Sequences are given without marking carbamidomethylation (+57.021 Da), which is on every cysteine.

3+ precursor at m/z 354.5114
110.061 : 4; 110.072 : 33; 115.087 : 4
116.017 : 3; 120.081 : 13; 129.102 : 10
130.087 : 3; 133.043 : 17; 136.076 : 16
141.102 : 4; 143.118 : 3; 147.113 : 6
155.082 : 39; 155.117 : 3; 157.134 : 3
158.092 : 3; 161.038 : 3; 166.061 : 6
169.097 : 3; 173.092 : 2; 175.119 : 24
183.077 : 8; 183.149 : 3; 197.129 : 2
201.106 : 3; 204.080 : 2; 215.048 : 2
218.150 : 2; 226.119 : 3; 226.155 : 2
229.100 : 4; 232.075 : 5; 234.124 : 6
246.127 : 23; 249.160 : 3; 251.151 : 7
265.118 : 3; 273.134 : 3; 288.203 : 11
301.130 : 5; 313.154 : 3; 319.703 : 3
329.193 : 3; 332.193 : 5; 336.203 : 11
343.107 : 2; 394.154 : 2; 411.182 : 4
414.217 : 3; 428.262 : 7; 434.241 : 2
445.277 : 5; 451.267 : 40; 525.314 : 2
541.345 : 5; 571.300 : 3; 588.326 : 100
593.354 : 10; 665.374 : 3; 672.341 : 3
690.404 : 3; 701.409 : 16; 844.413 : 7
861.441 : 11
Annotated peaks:
  588.326 y4
  451.267 y3
  110.072 immonium H
  175.119 y1
  133.043 immonium C(cam)
  701.409 y5
  136.076 immonium Y
  288.203 y2
  861.441 y6
  183.077 b2-18
  251.151 IH internal
  844.413 y6-17
  301.130 HY internal
  232.075 AC internal
  411.182 CIH internal
  158.092 y1-17
  273.134 HY-28 internal
  414.217 IHY internal
  571.300 y4-17
  173.092 a2
  343.107 b3-18
  434.241 y3-17
  204.080 AC-28 internal
Top hit: EACIHYIR
Reliability: 99%
Mods: only the fixed ones; Monoisotopic mass: 1060.5124 Da; Precursor mass error: -0.0 ppm; Share of listed intensity explained: 59%; Backbone bonds with an ion: 6 of 7; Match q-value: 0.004; Measured neutral mass: 1060.512 Da; Order not shown by the fragments: E1-A2

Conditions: Species in the dataset: Spodoptera frugiperda and Trichoplusia ni. Recorded for this sample: strain: Sf21; material: cells; extract: tryptic peptides, high pH reversed-phase prefractionated; method: MaxQuant Andromeda peak list, HCD FTMS. Digested with trypsin. Fragments with a clear isotope pattern were recalculated as singly charged ions.